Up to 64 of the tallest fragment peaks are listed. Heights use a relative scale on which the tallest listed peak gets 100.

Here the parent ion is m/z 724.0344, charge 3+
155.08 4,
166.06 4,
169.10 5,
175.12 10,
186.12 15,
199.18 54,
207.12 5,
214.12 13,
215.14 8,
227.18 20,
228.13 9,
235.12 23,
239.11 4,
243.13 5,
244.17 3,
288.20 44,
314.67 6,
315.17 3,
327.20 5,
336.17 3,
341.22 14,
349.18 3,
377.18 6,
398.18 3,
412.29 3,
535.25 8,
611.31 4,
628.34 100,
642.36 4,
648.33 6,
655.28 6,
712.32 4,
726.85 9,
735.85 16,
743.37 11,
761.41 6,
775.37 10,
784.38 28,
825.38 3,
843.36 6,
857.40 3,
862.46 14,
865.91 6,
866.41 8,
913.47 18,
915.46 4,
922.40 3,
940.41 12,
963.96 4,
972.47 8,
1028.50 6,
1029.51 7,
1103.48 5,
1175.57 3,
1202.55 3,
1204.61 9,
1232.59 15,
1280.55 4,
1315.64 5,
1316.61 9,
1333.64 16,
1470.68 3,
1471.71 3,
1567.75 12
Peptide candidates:
* ILNVYPHTGFDGIDPQDLR - 0.99
Modifications: none; Bond coverage: 14 of 18; Protein: assimilatory sulfite reductase (ferredoxin) (FRAAL1017, Q0RRY3); Position in protein: 49-67; Protein's organism: Frankia alni
Peak annotations: [(175.12, "y1"), (186.12, "int. NV-28"), (199.18, "a2"), (207.12, "int. PH-28"), (214.12, "int. NV"), (227.18, "b2"), (228.13, "int. LN"), (235.12, "int. PH"), (239.11, "int. HT"), (288.20, "y2"), (314.67, "y5^2"), (327.20, "int. LNV"), (336.17, "int. PHT"), (341.22, "b3"), (377.18, "int. NVY"), (398.18, "int. YPH"), (628.34, "y5"), (655.28, "int. PHTGFD"), (726.85, "y13-18^2"), (735.85, "y13^2"), (743.37, "y6"), (775.37, "y14-18^2"), (784.38, "y14^2"), (857.40, "y15-17^2"), (865.91, "y15^2"), (866.41, "y15^2 iso1"), (913.47, "y8"), (963.96, "y17-17^2"), (972.47, "y17^2"), (1028.50, "y9"), (1029.51, "y9 iso1"), (1175.57, "y10"), (1232.59, "y11"), (1315.64, "y12-18"), (1316.61, "y12-17"), (1333.64, "y12"), (1567.75, "y14")]

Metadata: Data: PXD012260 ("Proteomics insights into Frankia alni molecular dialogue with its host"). Sample: Frankia alni ACN14a. Recorded for this sample: strain: ACN14a. Proteolytic enzyme: trypsin. The spectra were recorded on Q Exactive.